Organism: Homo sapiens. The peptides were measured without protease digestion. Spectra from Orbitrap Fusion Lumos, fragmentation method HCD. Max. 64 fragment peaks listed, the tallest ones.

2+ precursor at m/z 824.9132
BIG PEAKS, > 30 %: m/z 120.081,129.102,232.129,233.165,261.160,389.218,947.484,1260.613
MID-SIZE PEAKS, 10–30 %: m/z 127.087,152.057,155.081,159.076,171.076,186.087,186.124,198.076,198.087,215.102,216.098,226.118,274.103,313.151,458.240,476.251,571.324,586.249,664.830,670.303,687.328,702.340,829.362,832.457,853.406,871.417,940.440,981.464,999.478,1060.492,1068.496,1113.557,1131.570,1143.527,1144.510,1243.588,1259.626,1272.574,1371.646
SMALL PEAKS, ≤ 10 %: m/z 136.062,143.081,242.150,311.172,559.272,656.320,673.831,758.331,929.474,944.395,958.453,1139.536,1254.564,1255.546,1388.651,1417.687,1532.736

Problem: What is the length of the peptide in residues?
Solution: 15 residues in total.

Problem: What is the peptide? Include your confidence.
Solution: FIQSLKDDPSQSANV
Confidence: 99%

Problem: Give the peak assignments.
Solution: a2+ (233.165) | b8+ (947.484) | y2+ (232.129) | immonium F (120.081) | b2+ (261.160) | b3+ (389.218) | y12+ (1260.613) | b10+ (1131.570) | y2-NH3+ (215.102) | b11+ (1259.626) | y10+ (1060.492) | b10-H2O+ (1113.557) | y7+ (702.340) | internal AN (186.087) | b4+ (476.251) | b4-H2O+ (458.240) | internal QS (216.098) | b12-H2O++ (664.830) | internal SA (159.076) | b7+ (832.457) | internal QS-H2O (198.087) | b5-H2O+ (571.324) | internal PSQ (313.151) | y13-NH3+ (1371.646) | y12-NH3+ (1243.588) | internal IQ (242.150) | b13+ (1417.687) | b12++ (673.831) | b8-H2O+ (929.474)